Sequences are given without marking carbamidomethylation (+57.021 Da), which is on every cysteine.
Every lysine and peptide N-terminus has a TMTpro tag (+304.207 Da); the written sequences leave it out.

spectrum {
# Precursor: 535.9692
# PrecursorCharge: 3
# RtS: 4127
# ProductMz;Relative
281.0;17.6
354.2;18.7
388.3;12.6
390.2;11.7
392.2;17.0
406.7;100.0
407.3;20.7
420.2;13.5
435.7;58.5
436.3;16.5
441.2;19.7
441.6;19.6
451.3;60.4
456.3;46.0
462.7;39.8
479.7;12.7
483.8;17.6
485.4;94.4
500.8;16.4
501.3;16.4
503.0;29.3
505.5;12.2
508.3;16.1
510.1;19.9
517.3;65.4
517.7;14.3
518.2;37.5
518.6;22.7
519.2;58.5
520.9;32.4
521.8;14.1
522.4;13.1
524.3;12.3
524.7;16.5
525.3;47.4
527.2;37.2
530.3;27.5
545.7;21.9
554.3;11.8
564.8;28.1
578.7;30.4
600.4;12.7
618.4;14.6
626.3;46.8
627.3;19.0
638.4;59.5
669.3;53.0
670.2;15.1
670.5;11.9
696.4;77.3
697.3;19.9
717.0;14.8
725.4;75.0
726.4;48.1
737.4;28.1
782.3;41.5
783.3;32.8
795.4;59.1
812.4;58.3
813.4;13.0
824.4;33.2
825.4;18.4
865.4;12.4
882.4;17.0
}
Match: SYAVVLDEHLR
Conf.: 0.98
Modifications: only the fixed ones
Formula: C66[13C]7H117N17[15N]2O21
Mass error: +0.7 ppm
Matched intensity: 21%
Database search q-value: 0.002
Precursor neutral mass: 1604.886 Da
Order taken from the database: S1-A3, E8-R11
Fragment ions: 554.3 -> y4 | 669.3 -> y5 | 782.3 -> y6 | 441.2 -> y7++ | 626.3 -> b3 | 725.4 -> b4 | 824.4 -> b5 | 392.2 -> b1 or y6++ | 527.2 -> a2 or b7++ | 530.3 -> precursor-H2O+++ | 627.3 -> b3 M+1 | 670.2 -> y5 M+1 | 825.4 -> b5 M+1

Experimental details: The sample originates from Streptomyces formicae. Protein digestion was performed with trypsin. Instrument: Orbitrap Eclipse, CID. MS2 resolution: low (0.5 m/z tolerance).